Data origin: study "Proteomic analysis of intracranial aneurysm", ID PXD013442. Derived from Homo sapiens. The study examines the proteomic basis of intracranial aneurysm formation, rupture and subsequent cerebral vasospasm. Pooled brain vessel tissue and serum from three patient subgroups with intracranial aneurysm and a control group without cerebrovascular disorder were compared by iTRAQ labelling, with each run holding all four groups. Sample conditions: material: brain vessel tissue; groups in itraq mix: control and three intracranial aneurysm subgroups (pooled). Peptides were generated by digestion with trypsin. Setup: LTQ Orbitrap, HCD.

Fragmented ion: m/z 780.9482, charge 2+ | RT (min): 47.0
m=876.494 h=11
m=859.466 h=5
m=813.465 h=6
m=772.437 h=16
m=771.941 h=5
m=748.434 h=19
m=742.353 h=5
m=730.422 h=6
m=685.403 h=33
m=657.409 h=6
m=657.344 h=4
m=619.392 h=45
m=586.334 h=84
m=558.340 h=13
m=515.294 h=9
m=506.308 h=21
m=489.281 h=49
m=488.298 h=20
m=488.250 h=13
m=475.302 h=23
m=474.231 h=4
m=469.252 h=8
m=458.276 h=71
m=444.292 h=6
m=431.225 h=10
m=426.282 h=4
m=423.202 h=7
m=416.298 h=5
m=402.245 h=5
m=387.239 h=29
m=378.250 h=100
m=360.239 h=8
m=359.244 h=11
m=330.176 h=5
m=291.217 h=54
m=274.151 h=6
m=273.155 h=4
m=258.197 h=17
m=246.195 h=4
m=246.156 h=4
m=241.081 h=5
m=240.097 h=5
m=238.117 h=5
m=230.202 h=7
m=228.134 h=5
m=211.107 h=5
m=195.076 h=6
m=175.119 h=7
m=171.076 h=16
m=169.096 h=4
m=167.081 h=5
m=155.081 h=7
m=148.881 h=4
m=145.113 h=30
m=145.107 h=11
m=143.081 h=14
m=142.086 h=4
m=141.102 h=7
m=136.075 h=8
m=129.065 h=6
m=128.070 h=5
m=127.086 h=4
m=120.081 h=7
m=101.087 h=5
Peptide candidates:
1. (+144.10)-LEAQVQELQSK(+144.10) (prob. 0.99)
Modifications: an iTRAQ 4-plex tag on the N-terminus and an iTRAQ 4-plex tag on K11
Calculated monoisotopic mass: 1559.8763 Da
Mass error: +3.6 ppm
Bond coverage: 10 of 10
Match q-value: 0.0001
Protein's organism: Homo sapiens
Residues whose order the peaks leave open: none
Identified fragments: 228.134 [internal-QV], 230.202 [a1+], 258.197 [b1+], 291.217 [y1+], 359.244 [a2+], 360.239 [y2-H2O+], 378.250 [y2+], 387.239 [b2+], 458.276 [b3+], 488.298 [y3-H2O+], 489.281 [y3-NH3+], 506.308 [y3+], 558.340 [a4+], 586.334 [b4+], 619.392 [y4+], 657.409 [a5+], 685.403 [b5+], 730.422 [y5-H2O+], 748.434 [y5+], 771.941 [parent-H2O++], 772.437 [parent-NH3++], 813.465 [b6+], 859.466 [y6-NH3+], 876.494 [y6+]